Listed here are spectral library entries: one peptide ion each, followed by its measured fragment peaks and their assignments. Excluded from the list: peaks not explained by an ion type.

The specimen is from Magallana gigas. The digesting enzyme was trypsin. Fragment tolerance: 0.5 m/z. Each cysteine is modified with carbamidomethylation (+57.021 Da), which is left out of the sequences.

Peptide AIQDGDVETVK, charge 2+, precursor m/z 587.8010
[313.26,7] (b3)
[476.31,10] (y4)
[486.94,33] (y9-H2O²⁺)
[495.88,100] (y9²⁺)
[557.34,5] (y5-H2O)
[578.94,95] (prec-H2O²⁺)
[747.39,14] (y7)
[748.44,7] (y7+i)
[845.45,7] (y8-NH3)
[862.37,28] (y8)
[863.38,11] (y8+i)
[901.45,25] (a9)
[990.43,20] (y9)
[991.42,10] (y9+i)
Probability: 99%

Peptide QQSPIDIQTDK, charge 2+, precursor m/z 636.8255
[262.20,3] (y2)
[363.29,2] (y3)
[465.45,7] (y8²⁺)
[491.28,8] (y4)
[509.04,7] (y9²⁺)
[604.38,6] (y5)
[605.42,2] (y5+i)
[627.97,100] (prec-H2O²⁺)
[652.35,3] (b6-NH3)
[719.42,9] (y6)
[720.41,3] (y6+i)
[765.43,4] (b7-NH3)
[929.52,7] (y8)
[930.52,2] (y8+i)
[1016.53,4] (y9)
[1017.47,1] (y9+i)
Probability: 99%